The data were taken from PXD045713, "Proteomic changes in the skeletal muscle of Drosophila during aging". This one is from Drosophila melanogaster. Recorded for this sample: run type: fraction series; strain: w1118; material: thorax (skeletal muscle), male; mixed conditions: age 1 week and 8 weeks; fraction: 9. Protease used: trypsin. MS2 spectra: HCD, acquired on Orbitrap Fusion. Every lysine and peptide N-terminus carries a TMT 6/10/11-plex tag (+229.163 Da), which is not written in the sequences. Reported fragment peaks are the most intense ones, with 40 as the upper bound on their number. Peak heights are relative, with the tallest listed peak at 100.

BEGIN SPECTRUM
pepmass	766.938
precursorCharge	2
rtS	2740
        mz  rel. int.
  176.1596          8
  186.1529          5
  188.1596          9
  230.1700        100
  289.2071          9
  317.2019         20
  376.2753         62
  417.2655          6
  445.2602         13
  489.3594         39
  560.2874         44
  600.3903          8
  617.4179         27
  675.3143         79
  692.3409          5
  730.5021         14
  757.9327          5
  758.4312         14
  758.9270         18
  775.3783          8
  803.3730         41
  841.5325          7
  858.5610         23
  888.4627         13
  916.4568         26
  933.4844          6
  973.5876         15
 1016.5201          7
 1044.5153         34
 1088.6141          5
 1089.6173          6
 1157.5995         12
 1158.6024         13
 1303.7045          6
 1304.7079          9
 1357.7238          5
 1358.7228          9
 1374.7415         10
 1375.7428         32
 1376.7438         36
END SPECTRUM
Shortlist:
- SQDDQLQLK - secure, 99%
Molecular formula: C60[13C]8H115N15[15N]2O22 | Explained intensity: 83% | Bonds covered: 8 of 8 | From protein: RE72291p (GM130, Q8IGK8) | Precursor neutral mass: 1531.861 Da
Ions assigned: 230.1700 (whole tag), 289.2071 (a1), 317.2019 (b1), 376.2753 (y1), 417.2655 (a2), 445.2602 (b2), 489.3594 (y2), 560.2874 (b3), 600.3903 (y3-17), 617.4179 (y3), 675.3143 (b4), 730.5021 (y4), 757.9327 (precursor-18(2+)), 758.4312 (precursor-17(2+)), 758.9270 (precursor-17(2+)+i), 775.3783 (a5), 803.3730 (b5), 841.5325 (y5-17), 858.5610 (y5), 888.4627 (a6), 916.4568 (b6), 973.5876 (y6), 1016.5201 (a7), 1044.5153 (b7), 1088.6141 (y7), 1089.6173 (y7+i), 1157.5995 (b8), 1158.6024 (b8+i)